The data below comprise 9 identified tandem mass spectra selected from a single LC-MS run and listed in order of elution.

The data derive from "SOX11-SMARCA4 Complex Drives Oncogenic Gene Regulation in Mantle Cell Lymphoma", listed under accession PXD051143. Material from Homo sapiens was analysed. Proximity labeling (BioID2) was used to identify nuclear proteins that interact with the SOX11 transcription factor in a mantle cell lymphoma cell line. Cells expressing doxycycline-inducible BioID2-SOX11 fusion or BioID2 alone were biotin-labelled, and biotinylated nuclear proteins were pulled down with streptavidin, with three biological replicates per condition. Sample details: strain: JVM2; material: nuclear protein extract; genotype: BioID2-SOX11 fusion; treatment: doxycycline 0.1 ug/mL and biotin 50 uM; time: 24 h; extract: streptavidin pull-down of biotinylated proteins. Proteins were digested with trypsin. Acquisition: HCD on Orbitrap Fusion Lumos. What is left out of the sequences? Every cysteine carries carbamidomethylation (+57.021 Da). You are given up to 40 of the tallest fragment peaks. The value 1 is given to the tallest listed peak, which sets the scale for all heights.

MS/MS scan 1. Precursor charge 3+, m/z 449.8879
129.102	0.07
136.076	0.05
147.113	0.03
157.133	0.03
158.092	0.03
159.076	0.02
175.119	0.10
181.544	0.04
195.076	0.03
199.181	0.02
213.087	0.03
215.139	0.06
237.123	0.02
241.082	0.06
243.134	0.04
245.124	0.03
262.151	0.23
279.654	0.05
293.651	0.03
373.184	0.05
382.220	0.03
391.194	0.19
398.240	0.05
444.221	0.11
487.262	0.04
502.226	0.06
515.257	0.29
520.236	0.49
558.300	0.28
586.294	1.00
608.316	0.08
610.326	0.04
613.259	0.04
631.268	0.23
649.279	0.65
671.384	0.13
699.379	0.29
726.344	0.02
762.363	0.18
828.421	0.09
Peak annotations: 175.119 is y1 +R, 262.151 is y2 +S, 391.194 is y3 +E, 520.236 is y4 +E, 649.279 is y5 +E, 762.363 is y6 +L, 158.092 is b3^2+ +SRA, 444.221 is b4 +E, 515.257 is b5 +A, 586.294 is b6 +A, 293.651 is b6^2+, 699.379 is b7 +L, 828.421 is b8 +E, 245.124 is y2-NH3, 373.184 is y3-H2O, 502.226 is y4-H2O, 631.268 is y5-H2O, 487.262 is a5, 558.300 is a6, 671.384 is a7, 215.139 is int(LE-CO), 243.134 is int(LE)
Candidates, best first: {"SRAEAALEEESR": "99%"}
Organism: Homo sapiens
Observed mass: 1346.642 Da
Order not fixed by the main ion series: S1-A3

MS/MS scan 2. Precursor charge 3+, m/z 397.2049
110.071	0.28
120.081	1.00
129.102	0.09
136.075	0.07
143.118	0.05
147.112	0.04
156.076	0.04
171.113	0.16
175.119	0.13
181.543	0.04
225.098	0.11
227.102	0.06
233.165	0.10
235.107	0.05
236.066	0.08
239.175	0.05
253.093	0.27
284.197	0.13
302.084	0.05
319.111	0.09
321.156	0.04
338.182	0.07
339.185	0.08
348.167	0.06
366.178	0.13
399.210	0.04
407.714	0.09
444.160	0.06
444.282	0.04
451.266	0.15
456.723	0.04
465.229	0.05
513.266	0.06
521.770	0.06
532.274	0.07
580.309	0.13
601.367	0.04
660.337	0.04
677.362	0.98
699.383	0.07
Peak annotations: 175.119 is y1 +R, 338.182 is y2 +Y, 451.266 is y3 +I, 580.309 is y4 +E, 677.362 is y5 +P, 339.185 is y5^2+, 407.714 is y6^2+ +H, 465.229 is y7^2+ +D, 521.770 is y8^2+ +L, 321.156 is y2-NH3, 660.337 is y5-NH3, 233.165 is a2, 225.098 is int(DH-CO), 227.102 is int(PE), 253.093 is int(DH), 366.178 is int(LDH), 110.071 is imm(H), 120.081 is imm(F), 136.075 is imm(Y)
Candidates, best first: {"FLDHPEIYR": "99%"}
Organism: Homo sapiens
Observed mass: 1188.593 Da
Order not fixed by the main ion series: none

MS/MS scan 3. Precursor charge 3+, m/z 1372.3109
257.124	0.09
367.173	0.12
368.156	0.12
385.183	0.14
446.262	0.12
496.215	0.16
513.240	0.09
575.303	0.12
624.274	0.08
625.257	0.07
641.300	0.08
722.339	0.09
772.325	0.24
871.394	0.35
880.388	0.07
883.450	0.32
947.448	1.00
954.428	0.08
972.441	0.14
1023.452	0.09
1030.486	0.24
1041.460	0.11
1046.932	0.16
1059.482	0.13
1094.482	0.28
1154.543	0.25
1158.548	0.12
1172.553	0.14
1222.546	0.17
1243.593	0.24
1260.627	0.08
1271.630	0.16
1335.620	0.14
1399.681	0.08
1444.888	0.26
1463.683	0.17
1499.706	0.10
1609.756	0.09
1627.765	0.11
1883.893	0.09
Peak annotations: 446.262 is y4, 575.303 is y5 +E, 722.339 is y6 +M(+15.99), 947.448 is y8 +PQ, 1094.482 is y9 +M(+15.99), 1222.546 is y10 +Q, 1335.620 is y11 +L, 1463.683 is y12 +Q, 367.173 is b3 +TQH, 496.215 is b4 +E, 625.257 is b5 +E, 772.325 is b6 +F, 871.394 is b7 +V, 972.441 is b8 +T, 1059.482 is b9 +S, 1172.553 is b10 +L, 1243.593 is b11 +A, 1499.706 is b13 +QQ, 1627.765 is b14 +Q, 1883.893 is b16 +QQ, 883.450 is y8-CH4SO, 1030.486 is y9-CH4SO, 1158.548 is y10-CH4SO, 1271.630 is y11-CH4SO, 1399.681 is y12-CH4SO, 954.428 is b8-H2O, 1041.460 is b9-H2O, 1154.543 is b10-H2O, 1609.756 is b14-H2O, 257.124 is int(QQ), 385.183 is int(QQQ), 513.240 is int(QQQQ)
Candidates, best first: {"TQHEEFVTSLAQQQQQQQQQQQQLQM(+15.99)PQM(+15.99)EAEVK": "99%"}
Organism: Homo sapiens
Observed mass: 4113.911 Da
Order not fixed by the main ion series: T1-H3, P27-Q28, A31-K34

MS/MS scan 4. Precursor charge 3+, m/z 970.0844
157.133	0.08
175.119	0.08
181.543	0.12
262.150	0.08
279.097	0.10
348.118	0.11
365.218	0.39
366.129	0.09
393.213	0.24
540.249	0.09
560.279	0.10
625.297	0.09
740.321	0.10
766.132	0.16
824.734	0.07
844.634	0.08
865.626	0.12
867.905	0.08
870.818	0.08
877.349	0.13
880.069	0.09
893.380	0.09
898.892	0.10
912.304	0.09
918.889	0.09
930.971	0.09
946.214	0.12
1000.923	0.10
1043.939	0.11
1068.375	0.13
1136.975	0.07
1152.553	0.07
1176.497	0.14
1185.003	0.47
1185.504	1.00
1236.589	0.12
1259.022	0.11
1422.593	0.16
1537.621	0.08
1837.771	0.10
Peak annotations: 175.119 is y1 +R, 262.150 is y2 +S, 625.297 is y5 +FSE, 740.321 is y6 +D, 1422.593 is y12, 1537.621 is y13 +D, 918.889 is y16^2+ +GLE, 1043.939 is y18^2+ +SY, 1185.003 is y21^2+ +PGQ, 393.213 is b4, 540.249 is b5 +M(+15.99), 1176.497 is y21-NH3^2+, 365.218 is a4, 1185.504 is y21^2+ iso1
Candidates, best first: {"(-17.03)-QPAIM(+15.99)PGQSYGLEDGSCSYKDFSESR": "90%"}
Organism: Homo sapiens
Observed mass: 2907.231 Da
Order not fixed by the main ion series: Q1-I4, P6-Q8, S9-Y10, G11-E13, G15-K20, F22-E24

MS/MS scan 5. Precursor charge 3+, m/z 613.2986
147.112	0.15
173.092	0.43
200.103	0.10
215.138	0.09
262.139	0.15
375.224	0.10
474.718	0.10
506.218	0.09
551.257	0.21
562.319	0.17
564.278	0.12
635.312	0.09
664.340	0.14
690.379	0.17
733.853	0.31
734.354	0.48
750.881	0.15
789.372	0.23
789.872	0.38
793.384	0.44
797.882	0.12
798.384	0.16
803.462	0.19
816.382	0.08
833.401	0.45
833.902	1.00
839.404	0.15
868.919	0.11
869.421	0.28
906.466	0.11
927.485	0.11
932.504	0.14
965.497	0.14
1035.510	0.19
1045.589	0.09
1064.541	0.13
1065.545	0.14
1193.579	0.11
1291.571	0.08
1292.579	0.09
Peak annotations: 147.112 is y1 +K, 262.139 is y2 +D, 375.224 is y3 +L, 927.485 is y7, 1064.541 is y8 +H, 1193.579 is y9 +E, 733.853 is y11^2+ +CL, 797.882 is y12^2+ +Q, 833.401 is y13^2+ +A, 868.919 is y14^2+ +A, 173.092 is b2 +TA, 789.372 is y12-NH3^2+, 734.354 is y11^2+ iso1, 789.872 is y12-NH3^2+ iso1, 798.384 is y12^2+ iso1, 1065.545 is y8 iso1
Candidates, best first: {"TAAQCLEHYEFLLDK": "99%"}
Organism: Homo sapiens
Observed mass: 1836.874 Da
Order not fixed by the main ion series: C5-L6, Y9-L12

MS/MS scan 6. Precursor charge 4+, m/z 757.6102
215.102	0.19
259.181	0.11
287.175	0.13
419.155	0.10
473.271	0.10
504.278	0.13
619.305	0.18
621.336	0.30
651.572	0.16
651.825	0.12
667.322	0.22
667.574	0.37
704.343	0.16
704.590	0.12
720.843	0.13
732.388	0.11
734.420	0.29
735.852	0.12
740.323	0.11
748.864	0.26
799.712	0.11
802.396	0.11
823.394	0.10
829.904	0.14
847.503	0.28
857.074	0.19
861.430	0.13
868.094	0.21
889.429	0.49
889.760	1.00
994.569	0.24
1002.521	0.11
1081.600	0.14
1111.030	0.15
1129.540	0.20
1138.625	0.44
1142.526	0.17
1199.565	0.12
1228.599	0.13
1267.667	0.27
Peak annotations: 504.278 is y5, 619.305 is y6 +D, 732.388 is y7 +I, 861.430 is y8 +E, 1142.526 is y21^2+, 799.712 is y22^3+ +I, 823.394 is y23^3+ +A, 857.074 is y24^3+ +T, 889.429 is y25^3+ +P, 667.322 is y25^4+, 215.102 is b2 +VD, 667.574 is y25^4+ iso1, 889.760 is y25^3+ iso1
Candidates, best first: {"VDFPTAIGM(+15.99)VVERDDGSTLM(+15.99)EIDGDKGK": "90%"}
Organism: Homo sapiens
Observed mass: 3026.412 Da
Order not fixed by the main ion series: V1-D2, G8-M20, G24-K28

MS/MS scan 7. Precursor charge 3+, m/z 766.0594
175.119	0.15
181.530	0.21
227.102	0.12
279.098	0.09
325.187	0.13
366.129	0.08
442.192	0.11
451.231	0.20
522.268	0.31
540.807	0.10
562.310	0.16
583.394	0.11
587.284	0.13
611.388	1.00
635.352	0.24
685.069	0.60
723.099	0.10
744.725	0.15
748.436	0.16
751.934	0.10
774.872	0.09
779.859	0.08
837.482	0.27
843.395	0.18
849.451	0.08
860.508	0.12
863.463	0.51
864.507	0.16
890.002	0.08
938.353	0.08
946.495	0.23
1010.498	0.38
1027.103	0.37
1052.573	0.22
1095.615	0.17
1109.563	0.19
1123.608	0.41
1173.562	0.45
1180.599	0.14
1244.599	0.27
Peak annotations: 175.119 is y1 +R, 451.231 is y3 +FE, 522.268 is y4 +A, 635.352 is y5 +L, 748.436 is y6 +L, 863.463 is y7 +D, 1010.498 is y8 +M(+15.99), 1173.562 is y9 +Y, 587.284 is y9^2+, 1244.599 is y10 +A, 843.395 is y14^2+, 611.388 is b5, 837.482 is b7 +PE, 1052.573 is b9 +SQ, 1123.608 is b10 +A, 562.310 is b10^2+, 774.872 is b13^2+ +YM(+15.99)D, 946.495 is y8-CH4SO, 1109.563 is y9-CH4SO, 1180.599 is y10-CH4SO, 583.394 is a5, 1095.615 is a10, 744.725 is p-CH4SO^3+, 227.102 is int(PE), 442.192 is int(PESQ)
Candidates, best first: {"IRELVPESQAYM(+15.99)DLLAFER": "99%"}
Observed mass: 2295.156 Da
Order not fixed by the main ion series: I1-V5, P6-E7, S8-Q9, F17-E18

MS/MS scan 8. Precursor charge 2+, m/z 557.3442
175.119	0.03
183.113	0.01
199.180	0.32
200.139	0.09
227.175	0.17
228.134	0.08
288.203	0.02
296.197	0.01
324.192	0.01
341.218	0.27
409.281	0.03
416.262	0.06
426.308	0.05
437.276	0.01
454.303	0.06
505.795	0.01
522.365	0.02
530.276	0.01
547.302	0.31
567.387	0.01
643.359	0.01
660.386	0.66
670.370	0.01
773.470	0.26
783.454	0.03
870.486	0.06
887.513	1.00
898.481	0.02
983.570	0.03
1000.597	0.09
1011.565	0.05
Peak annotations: 175.119 is y1 +R, 288.203 is y2 +L, 416.262 is y3 +Q, 547.302 is y4 +M, 660.386 is y5 +L, 773.470 is y6 +I, 887.513 is y7 +N, 1000.597 is y8 +L, 227.175 is b2 +LL, 341.218 is b3 +N, 454.303 is b4 +I, 567.387 is b5 +L, 530.276 is y4-NH3, 643.359 is y5-NH3, 870.486 is y7-NH3, 983.570 is y8-NH3, 324.192 is b3-NH3, 437.276 is b4-NH3, 199.180 is a2, 426.308 is a4, 200.139 is int(LN-CO), 228.134 is int(LN)
Candidates, best first: {"LLNILMQLR": "99%"}
Observed mass: 1112.674 Da
Order not fixed by the main ion series: none

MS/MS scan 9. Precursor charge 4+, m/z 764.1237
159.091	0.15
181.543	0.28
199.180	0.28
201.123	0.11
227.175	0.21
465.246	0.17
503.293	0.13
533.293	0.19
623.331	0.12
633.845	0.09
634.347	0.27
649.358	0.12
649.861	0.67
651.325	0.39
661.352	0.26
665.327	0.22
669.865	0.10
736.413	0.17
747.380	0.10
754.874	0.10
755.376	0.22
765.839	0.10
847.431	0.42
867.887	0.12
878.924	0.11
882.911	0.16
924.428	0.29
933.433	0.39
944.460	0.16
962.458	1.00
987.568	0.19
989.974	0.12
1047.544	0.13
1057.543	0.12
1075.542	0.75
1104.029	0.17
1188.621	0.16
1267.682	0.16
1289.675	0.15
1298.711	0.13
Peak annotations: 533.293 is y5, 661.352 is y6 +Q, 847.431 is y7 +W, 962.458 is y8 +D, 1075.542 is y9 +L, 1188.621 is y10 +L, 1289.675 is y11 +T, 227.175 is b2 +IL, 882.911 is b15^2+, 933.433 is b16^2+ +T, 989.974 is b17^2+ +L, 1104.029 is b19^2+ +LD, 201.123 is y2-NH3, 924.428 is b16-H2O^2+, 199.180 is a2, 159.091 is imm(W)
Candidates, best first: {"ILEDEPHSKDETPLCTLLDWQDSLAK": "90%"}
Organism: Homo sapiens
Observed mass: 3052.466 Da
Order not fixed by the main ion series: E3-C15, D22-K26